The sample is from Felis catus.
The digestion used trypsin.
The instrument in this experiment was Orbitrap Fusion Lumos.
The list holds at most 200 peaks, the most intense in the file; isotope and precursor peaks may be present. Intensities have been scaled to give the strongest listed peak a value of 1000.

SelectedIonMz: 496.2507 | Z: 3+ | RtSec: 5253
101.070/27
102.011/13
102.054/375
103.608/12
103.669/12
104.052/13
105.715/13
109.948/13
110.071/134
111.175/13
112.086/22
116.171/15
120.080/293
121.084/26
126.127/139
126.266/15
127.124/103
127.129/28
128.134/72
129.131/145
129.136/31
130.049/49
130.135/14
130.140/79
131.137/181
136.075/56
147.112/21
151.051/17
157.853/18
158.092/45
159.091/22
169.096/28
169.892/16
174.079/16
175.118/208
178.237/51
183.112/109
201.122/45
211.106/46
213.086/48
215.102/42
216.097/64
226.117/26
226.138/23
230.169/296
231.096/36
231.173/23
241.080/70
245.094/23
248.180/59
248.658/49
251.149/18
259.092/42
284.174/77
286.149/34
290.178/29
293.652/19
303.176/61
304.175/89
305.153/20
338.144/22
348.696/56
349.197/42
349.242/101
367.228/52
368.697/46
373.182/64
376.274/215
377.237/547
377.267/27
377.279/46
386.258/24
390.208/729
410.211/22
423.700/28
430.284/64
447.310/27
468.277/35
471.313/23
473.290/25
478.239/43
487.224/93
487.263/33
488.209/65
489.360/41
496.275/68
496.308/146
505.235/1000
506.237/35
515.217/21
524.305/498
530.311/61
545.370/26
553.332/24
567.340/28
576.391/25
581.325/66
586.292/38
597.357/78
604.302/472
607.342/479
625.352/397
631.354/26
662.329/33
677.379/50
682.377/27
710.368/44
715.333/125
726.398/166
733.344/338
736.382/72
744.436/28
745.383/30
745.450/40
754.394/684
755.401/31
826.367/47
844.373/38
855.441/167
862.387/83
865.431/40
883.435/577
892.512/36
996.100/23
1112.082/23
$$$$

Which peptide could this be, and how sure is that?
(+229.16)-FFTEEVDSQR
Confidence: confident
Could also be: none close

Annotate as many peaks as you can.
y1	175.118
y2	303.176
y3	390.208
y4	505.235
y5	604.302
y6	733.344
y7	862.387
b1	377.237
b2	524.305
b3	625.352
b4	754.394
b5	883.435
y1-NH3	158.092
y2-NH3	286.149
y3-NH3	373.182
y4-H2O	487.224
y4-NH3	488.209
y5-H2O	586.292
y5-H2O²⁺	293.652
y6-H2O	715.333
y7-H2O	844.373
b3-H2O	607.342
b4-H2O	736.382
b5-H2O	865.431
a1	349.242
a3	597.357
a4	726.398
a5	855.441
int TE-H2O	213.086
int VD	215.102
int SQ	216.097
int TE	231.096
int EE-H2O	241.080
int EE	259.092
imm. Q	101.070
imm. E	102.054
imm. R-NH3	112.086
imm. F	120.080
cleaved tag	230.169
tag reporter	126.127
tag reporter	127.124
tag reporter	127.129
tag reporter	128.134
tag reporter	129.131
tag reporter	129.136
tag reporter	130.135
tag reporter	130.140
tag reporter	131.137
imm. F 13C	121.084
cleaved tag 13C	231.173
y4 13C	506.237
b4 13C	755.401